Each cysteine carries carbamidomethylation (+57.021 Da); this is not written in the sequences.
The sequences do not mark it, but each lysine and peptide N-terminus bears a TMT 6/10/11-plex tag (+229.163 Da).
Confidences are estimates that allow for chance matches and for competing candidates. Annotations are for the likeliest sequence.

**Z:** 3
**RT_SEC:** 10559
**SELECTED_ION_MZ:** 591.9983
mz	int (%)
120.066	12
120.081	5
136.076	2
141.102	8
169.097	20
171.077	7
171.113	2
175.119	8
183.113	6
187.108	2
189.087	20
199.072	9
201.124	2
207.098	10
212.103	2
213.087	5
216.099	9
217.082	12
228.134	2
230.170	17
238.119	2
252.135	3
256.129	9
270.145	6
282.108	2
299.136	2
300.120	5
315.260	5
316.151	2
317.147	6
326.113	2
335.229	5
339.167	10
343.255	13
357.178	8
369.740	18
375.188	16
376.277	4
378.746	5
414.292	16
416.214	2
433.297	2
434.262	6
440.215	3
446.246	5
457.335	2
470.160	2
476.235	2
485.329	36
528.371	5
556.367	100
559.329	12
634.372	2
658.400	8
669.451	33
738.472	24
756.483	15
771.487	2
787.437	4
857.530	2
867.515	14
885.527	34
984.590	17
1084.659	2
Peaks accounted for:
y1	120.066
int(PA-CO)	141.102
int(PA)	169.097
int(IS-H2O)	183.113
int(VS)	187.108
y2-H2O	189.087
int(SE-H2O)	199.072
int(IS)	201.124
y2	207.098
int(SQ)	216.099
int(SE)	217.082
whole tag	230.170
int(PAS-H2O)	238.119
int(TPA-H2O)	252.135
int(PAS)	256.129
int(TPA)	270.145
int(SQT-H2O)	299.136
a1	315.260
int(SEV)	316.151
int(SQT)	317.147
b1	343.255
y4-H2O	357.178
y4	375.188
b2	414.292
int(VSQT)	416.214
a3	457.335
y5	476.235
b3	485.329
a4	528.371
b4	556.367
b5	669.451
b6-H2O	738.472
b6	756.483
a7	857.530
b7-H2O	867.515
b7	885.527
b8	984.590
Rank 1: LAAAISEVVSQTPAST 0.99
Modified residues: only the fixed ones
Formula: C74[13C]4H133N18[15N]O27
Calculated monoisotopic mass: 1772.9723 Da
Precursor mass error: +0.4 ppm
Intensity explained: 79%
Backbone bonds with an ion: 12 of 15
From protein: Calpastatin (CAST, P20810)
Protein's organism: Homo sapiens
Precursor neutral mass: 1772.973 Da
Specificity: one end was not made by the enzyme
Stretches of unproven order: V9-Q11, P13-A14

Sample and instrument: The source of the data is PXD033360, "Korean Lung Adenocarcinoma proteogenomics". Taxon: Homo sapiens. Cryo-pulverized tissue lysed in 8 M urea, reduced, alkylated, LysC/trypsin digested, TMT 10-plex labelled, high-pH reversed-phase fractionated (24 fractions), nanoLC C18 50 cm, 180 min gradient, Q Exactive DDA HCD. The sample: material: lung tissue; clinical group: never-smoker lung adenocarcinoma without EGFR or ALK alteration; extract: tryptic peptides, high-pH reversed-phase fraction, global proteome; fraction: 13. Digestion was done with trypsin. Mass spectrometer: Q Exactive. Fragmentation method: HCD.